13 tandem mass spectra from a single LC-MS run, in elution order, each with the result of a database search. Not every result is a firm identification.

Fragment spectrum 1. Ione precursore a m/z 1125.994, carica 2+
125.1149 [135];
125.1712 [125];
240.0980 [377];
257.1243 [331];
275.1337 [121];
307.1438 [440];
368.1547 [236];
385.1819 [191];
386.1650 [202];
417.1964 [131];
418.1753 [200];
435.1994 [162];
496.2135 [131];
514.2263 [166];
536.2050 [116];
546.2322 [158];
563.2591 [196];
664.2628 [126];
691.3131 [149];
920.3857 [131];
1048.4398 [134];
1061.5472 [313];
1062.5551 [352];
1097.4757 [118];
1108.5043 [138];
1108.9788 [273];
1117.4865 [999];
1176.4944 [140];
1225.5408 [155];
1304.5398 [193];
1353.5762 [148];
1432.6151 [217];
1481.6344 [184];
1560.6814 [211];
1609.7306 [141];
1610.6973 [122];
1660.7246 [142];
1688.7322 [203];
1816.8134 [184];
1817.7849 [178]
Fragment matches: 307.1438: y2 +C(+57.02)K; 435.1994: y3 +Q; 1816.8134: b15; 418.1753: y3-17; 1117.4865: parent-17^2
Rank 1: KRSC(+57.02)NSQPC(+57.02)SQRPDDQC(+57.02)K (confidence 15%); KPSYHGYNQM(+15.99)MEC(+57.02)LQGYK as its M+1 isotope (confidence 10%)

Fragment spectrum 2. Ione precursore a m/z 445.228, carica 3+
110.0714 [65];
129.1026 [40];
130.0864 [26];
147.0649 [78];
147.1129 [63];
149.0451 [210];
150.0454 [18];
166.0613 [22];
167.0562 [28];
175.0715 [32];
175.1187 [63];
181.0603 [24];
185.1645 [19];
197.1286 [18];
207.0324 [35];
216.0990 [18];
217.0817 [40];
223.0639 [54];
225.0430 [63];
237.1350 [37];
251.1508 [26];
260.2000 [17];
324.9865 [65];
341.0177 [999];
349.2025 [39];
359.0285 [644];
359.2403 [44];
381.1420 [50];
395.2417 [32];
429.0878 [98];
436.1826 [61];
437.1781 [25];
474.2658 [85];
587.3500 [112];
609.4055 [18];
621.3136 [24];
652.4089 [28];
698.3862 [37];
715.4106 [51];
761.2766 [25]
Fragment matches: 147.1129: y1 +K; 609.4055: y5; 129.1026: y1-18; 130.0864: y1-17; 217.0817: a2; 110.0714: imm(H)
Rank 1: DEEDHVLVLHK (confidence 45%)

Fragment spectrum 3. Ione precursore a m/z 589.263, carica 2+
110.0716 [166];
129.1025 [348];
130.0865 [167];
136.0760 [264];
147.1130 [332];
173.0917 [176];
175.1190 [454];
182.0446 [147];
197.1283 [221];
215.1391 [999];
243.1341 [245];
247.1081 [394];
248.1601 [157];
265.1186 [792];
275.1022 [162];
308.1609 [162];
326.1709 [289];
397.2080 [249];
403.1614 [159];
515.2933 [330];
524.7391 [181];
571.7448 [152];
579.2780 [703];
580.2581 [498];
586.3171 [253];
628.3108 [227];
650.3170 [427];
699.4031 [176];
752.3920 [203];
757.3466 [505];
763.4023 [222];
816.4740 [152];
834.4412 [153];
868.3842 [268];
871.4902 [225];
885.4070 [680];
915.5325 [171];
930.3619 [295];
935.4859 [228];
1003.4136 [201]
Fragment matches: 147.1130: y1 +K; 248.1601: y2 +T; 757.3466: y6; 885.4070: y7 +Q; 524.7391: y8^2 +Y; 930.3619: b7; 129.1025: y1-18; 130.0865: y1-17; 868.3842: y7-17; 275.1022: b2-18; 403.1614: b3-18; 265.1186: a2; 580.2581: parent-18^2; 136.0760: imm(Y)
Rank 1: EYQELMNTK with a sodium ion in place of a proton (+21.982 Da); the site is not settled (confidence 90%)

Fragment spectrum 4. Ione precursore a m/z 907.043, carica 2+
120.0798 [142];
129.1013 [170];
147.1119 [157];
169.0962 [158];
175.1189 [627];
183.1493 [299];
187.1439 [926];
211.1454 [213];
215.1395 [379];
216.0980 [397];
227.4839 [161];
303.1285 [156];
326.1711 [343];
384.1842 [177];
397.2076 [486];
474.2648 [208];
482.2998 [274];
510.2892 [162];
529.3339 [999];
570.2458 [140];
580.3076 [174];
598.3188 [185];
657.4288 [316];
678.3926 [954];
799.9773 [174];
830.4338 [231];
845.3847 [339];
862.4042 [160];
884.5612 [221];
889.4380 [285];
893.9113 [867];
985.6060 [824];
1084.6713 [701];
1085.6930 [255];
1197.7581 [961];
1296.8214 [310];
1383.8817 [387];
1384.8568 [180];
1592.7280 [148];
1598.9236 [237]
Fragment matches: 147.1119: y1 +K; 529.3339: y5; 657.4288: y6 +K; 884.5612: y8 +NL; 985.6060: y9 +T; 1084.6713: y10 +V; 1197.7581: y11 +L; 1296.8214: y12 +V; 1598.9236: y15 +SQS; 799.9773: y15^2; 215.1395: b2 +TI; 129.1013: y1-18; 598.3188: b6-18; 187.1439: a2; 169.0962: int PA; 216.0980: int SQ; 303.1285: int SQS
Rank 1: TISQSVLVTNLKPATIK (confidence 99%)

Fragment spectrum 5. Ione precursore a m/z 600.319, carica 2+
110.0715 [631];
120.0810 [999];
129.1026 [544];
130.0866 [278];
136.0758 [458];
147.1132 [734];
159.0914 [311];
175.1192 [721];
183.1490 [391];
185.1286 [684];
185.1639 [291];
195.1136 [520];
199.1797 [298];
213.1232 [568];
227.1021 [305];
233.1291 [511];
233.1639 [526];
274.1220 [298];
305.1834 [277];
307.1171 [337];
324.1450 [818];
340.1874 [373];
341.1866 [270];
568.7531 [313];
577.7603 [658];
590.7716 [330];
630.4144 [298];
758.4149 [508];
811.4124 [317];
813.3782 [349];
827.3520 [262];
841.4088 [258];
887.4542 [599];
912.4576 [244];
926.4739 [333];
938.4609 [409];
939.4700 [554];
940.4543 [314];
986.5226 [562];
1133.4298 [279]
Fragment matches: 147.1132: y1 +K; 811.4124: y7; 939.4700: y8 +Q; 827.3520: b7; 129.1026: y1-18; 130.0866: y1-17; 233.1639: a2; 120.0810: imm(F)
Rank 1: FLQASEELLK plus a sodium ion in place of a proton (+21.982 Da), site not determined (confidence 90%)

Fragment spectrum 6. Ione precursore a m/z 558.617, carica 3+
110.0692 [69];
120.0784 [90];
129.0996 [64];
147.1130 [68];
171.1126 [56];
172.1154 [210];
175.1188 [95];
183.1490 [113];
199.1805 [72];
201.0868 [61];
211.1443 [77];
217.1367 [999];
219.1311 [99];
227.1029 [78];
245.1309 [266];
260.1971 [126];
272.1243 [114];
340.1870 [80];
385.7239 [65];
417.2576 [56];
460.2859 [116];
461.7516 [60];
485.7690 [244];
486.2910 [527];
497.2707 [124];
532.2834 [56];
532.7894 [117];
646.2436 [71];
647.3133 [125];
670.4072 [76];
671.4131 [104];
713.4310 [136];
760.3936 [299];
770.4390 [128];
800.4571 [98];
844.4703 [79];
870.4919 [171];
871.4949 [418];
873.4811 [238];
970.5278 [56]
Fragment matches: 175.1188: y1 +R; 460.2859: y4 +TAL; 713.4310: y7 +AT(-18.01)V; 844.4703: y8 +M; 646.2436: b5; 110.0692: imm(H)
Rank 1: YSHEEIAMAT(-18.01)VTALR (confidence 35%)

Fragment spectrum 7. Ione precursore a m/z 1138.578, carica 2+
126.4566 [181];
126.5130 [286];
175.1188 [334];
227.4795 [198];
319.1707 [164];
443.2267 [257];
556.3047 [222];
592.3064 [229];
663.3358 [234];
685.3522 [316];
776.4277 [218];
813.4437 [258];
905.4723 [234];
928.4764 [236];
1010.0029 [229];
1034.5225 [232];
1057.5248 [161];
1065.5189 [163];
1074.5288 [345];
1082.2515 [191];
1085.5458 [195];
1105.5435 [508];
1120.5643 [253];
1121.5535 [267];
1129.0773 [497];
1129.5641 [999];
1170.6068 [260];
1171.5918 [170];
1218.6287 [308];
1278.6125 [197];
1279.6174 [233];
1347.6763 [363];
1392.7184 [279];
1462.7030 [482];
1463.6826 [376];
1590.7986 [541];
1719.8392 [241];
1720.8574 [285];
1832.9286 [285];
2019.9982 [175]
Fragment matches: 175.1188: y1 +R; 319.1707: y3 +SG; 592.3064: y6 +SSV; 663.3358: y7 +A; 776.4277: y8 +L; 905.4723: y9 +E; 1034.5225: y10 +E; 1105.5435: y11 +A; 1218.6287: y12 +L; 1347.6763: y13 +E; 1462.7030: y14 +D; 1590.7986: y15 +K; 1719.8392: y16 +E; 1832.9286: y17 +L; 1010.0029: y19^2 +AD; 443.2267: b4; 556.3047: b5 +L; 685.3522: b6 +E; 813.4437: b7 +K; 928.4764: b8 +D; 1057.5248: b9 +E; 1170.6068: b10 +L; 1065.5189: y20-17^2; 1129.0773: parent-18^2; 1129.5641: parent-17^2
Rank 1: KQADLEKDELAEELASSVSGR as its M+1 isotope (confidence 99%)

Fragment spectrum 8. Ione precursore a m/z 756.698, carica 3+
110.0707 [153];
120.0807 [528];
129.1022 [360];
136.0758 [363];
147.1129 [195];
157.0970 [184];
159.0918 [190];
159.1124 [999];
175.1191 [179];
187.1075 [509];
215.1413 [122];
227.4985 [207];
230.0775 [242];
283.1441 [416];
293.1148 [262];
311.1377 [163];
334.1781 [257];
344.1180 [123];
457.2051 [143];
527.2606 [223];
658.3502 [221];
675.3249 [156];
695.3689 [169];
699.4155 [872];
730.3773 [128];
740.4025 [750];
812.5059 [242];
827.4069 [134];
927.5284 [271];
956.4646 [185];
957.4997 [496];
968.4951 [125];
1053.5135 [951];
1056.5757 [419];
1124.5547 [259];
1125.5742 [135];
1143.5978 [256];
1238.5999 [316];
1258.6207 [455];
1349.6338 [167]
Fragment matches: 147.1129: y1 +K; 956.4646: y8; 1053.5135: y9 +P; 527.2606: y9^2; 1124.5547: y10 +A; 1238.5999: y11 +N; 187.1075: b2 +SV; 334.1781: b3 +F; 129.1022: y1-18; 1349.6338: y12-17; 675.3249: y12-17^2; 159.1124: a2; 283.1441: int FY-28; 293.1148: int YE; 311.1377: int FY; 110.0707: imm(H); 120.0807: imm(F); 136.0758: imm(Y)
Rank 1: SVFYYEIQNAPEQAC(+57.02)HLAK (confidence 90%)

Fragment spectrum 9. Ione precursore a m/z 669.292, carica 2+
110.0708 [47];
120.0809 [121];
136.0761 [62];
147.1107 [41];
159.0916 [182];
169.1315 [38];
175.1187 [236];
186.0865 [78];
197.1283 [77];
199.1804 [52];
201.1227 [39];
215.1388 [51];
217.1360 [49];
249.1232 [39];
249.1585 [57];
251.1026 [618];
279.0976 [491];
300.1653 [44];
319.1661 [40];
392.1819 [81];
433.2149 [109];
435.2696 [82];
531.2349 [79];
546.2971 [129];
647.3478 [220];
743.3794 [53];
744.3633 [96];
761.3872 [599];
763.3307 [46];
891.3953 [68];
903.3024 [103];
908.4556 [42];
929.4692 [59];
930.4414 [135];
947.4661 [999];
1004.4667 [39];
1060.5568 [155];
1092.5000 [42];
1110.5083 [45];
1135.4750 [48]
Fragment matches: no ion series assigned
Rank 1: not identified

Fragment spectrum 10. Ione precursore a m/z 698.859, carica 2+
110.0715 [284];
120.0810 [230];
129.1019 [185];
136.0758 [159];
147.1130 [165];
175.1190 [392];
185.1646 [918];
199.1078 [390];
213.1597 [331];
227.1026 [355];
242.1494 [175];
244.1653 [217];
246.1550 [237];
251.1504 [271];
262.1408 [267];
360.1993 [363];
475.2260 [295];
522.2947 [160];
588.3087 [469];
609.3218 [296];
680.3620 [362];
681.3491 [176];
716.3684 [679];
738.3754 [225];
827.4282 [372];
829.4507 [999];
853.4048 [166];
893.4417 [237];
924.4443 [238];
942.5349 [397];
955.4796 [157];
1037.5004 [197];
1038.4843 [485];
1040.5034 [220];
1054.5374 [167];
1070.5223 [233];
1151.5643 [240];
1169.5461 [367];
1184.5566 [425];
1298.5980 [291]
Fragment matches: 147.1130: y1 +K; 262.1408: y2 +D; 522.2947: y4 +FI; 609.3218: y5 +S; 680.3620: y6 +A; 827.4282: y7 +F; 955.4796: y8 +Q; 1070.5223: y9 +N(+0.98); 1184.5566: y10 +N; 213.1597: b2 +VL; 129.1019: y1-18; 185.1646: a2; 120.0810: imm(F)
Rank 1: VLNN(+0.98)QFASFIDK (confidence 90%); VLN(+0.98)NQFASFIDK (confidence 10%)
These differ only in where the modification sits.

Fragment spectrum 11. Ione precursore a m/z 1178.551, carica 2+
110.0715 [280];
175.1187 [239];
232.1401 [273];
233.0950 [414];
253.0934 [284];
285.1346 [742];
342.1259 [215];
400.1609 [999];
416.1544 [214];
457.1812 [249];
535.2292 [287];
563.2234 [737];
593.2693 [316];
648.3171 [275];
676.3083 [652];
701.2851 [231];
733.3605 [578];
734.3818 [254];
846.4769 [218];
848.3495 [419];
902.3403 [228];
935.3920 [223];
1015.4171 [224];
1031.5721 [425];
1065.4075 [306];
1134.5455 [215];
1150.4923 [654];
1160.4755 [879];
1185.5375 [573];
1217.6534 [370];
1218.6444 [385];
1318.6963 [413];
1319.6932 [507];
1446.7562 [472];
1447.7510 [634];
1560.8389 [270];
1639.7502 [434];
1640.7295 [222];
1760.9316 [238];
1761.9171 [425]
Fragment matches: 175.1187: y1 +R; 232.1401: y2 +G; 846.4769: y8; 1217.6534: y12; 1318.6963: y13 +T; 1447.7510: y14 +Q(+0.98); 1560.8389: y15 +I; 1761.9171: y18 +GGS; 233.0950: b2 +TM; 1319.6932: y13 isotope
Rank 1: TMMAC(+57.02)GGSIQ(+0.98)TSVNALSSDVLGR (confidence 45%); TMMAC(+57.02)GGSIQTSVN(+0.98)ALSSDVLGR (confidence 35%)
These differ only in where the modification sits.

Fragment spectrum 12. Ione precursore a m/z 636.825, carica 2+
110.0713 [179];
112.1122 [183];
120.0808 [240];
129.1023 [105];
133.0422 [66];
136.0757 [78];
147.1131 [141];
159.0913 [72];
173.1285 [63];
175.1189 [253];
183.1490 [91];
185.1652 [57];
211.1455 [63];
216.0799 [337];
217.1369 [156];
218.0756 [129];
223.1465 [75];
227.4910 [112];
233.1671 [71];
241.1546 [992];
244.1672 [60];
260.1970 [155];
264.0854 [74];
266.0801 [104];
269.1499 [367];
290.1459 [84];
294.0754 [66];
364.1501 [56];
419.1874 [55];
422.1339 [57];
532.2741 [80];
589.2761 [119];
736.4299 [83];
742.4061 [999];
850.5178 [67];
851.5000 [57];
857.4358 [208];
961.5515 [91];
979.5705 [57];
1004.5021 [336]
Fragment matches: 175.1189: y1 +R; 290.1459: y2 +D; 419.1874: y3 +E; 532.2741: y4 +I; 742.4061: y6 +PI; 857.4358: y7 +D; 1004.5021: y8 +F; 269.1499: b2 +(+26.02)-EL; 241.1546: a2; 183.1490: int PI-28; 211.1455: int PI; 120.0808: imm(F)
Rank 1: (+26.02)-ELFDPIIEDR (confidence 85%)

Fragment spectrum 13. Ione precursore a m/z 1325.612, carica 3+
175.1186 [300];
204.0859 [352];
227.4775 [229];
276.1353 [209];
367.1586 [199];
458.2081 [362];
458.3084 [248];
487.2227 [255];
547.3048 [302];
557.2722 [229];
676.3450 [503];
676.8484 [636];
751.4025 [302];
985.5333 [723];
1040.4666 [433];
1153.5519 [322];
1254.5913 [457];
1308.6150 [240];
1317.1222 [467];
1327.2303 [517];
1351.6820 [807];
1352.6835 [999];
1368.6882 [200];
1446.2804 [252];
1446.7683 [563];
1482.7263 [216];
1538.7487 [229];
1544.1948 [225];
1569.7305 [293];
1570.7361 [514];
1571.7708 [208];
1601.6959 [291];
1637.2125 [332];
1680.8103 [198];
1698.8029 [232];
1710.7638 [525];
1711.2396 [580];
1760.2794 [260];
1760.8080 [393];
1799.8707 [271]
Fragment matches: 175.1186: y1 +R; 458.3084: y4 +GLL; 985.5333: y9; 1351.6820: y13; 676.3450: y13^2; 1570.7361: y30^2; 367.1586: int PGPD; 676.8484: y13^2 isotope; 1352.6835: y13 isotope
Rank 1: VDIDEFDENKFVDEQEEAAAAAGEPGPDPSEVDGLLR as its M+1 isotope (confidence 60%)

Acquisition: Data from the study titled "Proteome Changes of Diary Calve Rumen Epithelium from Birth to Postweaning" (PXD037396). Source organism: Bos taurus. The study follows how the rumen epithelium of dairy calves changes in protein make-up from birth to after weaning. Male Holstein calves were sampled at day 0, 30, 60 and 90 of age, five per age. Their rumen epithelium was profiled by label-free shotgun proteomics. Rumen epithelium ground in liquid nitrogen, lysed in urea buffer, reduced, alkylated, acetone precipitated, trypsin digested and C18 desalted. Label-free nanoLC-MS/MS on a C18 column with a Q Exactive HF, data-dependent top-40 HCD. Recorded for this sample: strain: Holstein; material: rumen epithelium. Proteolytic enzyme: trypsin. MS instrument: Q Exactive HF | fragmentation: HCD.